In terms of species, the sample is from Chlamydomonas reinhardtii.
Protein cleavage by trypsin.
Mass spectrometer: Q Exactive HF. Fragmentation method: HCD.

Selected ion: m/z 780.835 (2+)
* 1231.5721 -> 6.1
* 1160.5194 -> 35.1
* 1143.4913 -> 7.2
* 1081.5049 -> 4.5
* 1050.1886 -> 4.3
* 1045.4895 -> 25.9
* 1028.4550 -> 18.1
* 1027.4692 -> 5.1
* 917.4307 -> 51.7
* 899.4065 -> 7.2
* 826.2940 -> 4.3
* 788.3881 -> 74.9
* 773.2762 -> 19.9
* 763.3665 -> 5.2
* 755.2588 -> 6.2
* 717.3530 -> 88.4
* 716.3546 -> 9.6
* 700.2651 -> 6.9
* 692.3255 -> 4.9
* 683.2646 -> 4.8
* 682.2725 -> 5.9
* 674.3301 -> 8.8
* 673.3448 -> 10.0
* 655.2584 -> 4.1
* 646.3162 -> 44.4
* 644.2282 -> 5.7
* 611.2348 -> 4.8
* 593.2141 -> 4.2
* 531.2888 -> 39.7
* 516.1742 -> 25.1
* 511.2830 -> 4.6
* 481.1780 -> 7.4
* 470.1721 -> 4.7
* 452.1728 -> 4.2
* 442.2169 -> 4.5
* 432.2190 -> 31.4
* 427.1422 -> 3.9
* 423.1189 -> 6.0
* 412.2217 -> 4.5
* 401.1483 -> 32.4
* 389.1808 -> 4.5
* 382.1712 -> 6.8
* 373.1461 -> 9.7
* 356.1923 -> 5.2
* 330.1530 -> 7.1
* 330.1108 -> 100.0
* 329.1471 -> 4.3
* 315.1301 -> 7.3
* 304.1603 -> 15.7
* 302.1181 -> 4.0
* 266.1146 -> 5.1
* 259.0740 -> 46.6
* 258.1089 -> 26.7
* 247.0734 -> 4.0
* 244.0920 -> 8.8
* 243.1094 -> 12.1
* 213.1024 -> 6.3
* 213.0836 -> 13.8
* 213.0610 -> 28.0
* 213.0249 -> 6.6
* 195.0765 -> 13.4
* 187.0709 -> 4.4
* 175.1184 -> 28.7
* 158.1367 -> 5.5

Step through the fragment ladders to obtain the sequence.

The precursor at m/z 780.835 with charge 2+ has a neutral mass of 1559.655 Da.

Reading from the C-terminal end, the y series starts at water plus a proton (19.018):
y1 175.1184: +156.1006 = R
y2 304.1603: +129.0419 = E
y3 432.2190: +128.0587 = Q
y4 531.2888: +99.0698 = V
y5 646.3162: +115.0274 = D
y6 717.3530: +71.0368 = A
y7 788.3881: +71.0351 = A
y8 917.4307: +129.0426 = E
y9 1045.4895: +128.0588 = Q
y10 1160.5194: +115.0299 = D
Step from the last y ion to MH+: 400.14 = a stretch of undetermined residues

The b ions, taken from the N-terminus, build up from a proton (1.007):
b2 259.0740: +258.0667 = maybe E + E
b3 330.1108: +71.0368 = A
b4 401.1483: +71.0375 = A
b5 516.1742: +115.0259 = D
b6 644.2282: +128.0540 = Q
b7 773.2762: +129.0480 = E

These singly charged ions give only part of the sequence: [gap 258.0667]AADQEAADVQER.

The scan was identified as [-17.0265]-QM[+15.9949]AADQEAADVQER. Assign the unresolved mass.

[-17.0265]-QM[+15.9949] accounts for the 258.0667 gap (calc. 258.067).
The whole peptide comes to 1559.652 Da, against 1559.655 measured.

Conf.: firm
Fragment annotation: 175.1184 [y(1)], 304.1603 [y(2)], 432.2190 [y(3)], 531.2888 [y(4)], 646.3162 [y(5)], 717.3530 [y(6)], 788.3881 [y(7)], 917.4307 [y(8)], 1045.4895 [y(9)], 1160.5194 [y(10)], 259.0740 [b(2)], 330.1108 [b(3)], 401.1483 [b(4)], 516.1742 [b(5)], 644.2282 [b(6)], 773.2762 [b(7)], 1027.4692 [y(9)-H2O], 1028.4550 [y(9)-NH3], 1143.4913 [y(10)-NH3], 195.0765 [b(2)-CH4SO], 266.1146 [b(3)-CH4SO], 755.2588 [b(7)-H2O], 826.2940 [b(8)-H2O], 302.1181 [a(3)], 187.0709 [int(AD)], 244.0920 [int(DQ)], 258.1089 [int(QE)], 315.1301 [int(ADQ)], 329.1471 [int(QEA)]